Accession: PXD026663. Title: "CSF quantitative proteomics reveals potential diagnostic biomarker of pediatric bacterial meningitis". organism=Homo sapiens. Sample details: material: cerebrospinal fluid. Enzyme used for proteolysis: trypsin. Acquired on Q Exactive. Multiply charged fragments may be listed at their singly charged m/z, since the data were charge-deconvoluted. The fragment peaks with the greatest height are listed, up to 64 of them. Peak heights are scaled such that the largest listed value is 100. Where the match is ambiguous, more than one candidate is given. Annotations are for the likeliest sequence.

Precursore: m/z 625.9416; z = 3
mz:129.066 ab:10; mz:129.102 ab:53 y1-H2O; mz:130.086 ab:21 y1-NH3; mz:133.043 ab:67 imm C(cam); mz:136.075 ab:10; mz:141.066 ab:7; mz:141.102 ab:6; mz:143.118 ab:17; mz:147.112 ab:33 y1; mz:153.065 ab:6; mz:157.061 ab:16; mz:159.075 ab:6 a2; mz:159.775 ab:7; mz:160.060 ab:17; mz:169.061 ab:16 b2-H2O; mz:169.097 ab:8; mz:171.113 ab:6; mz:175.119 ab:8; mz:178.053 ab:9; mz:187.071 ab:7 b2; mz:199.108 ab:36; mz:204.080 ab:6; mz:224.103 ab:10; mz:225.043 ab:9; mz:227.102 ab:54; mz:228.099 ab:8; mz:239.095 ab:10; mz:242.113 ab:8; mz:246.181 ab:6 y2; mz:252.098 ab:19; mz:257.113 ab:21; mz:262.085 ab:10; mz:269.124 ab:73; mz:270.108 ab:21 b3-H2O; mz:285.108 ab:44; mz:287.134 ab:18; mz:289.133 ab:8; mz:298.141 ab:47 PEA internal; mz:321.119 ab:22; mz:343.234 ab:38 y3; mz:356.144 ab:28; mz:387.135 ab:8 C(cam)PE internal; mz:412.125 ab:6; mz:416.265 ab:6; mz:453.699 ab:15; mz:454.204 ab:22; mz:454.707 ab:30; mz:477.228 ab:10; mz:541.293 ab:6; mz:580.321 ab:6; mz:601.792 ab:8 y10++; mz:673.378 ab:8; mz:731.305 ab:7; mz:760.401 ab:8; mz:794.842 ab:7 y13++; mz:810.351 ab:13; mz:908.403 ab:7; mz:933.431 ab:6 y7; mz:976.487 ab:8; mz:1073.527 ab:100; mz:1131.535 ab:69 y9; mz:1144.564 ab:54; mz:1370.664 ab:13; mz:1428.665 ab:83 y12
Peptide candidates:
  EGTC(cam)PEAPTDEC(cam)K(cm)PVK, probability 0.40
  none of these, probability 0.60
Precursor neutral mass: 1874.803 Da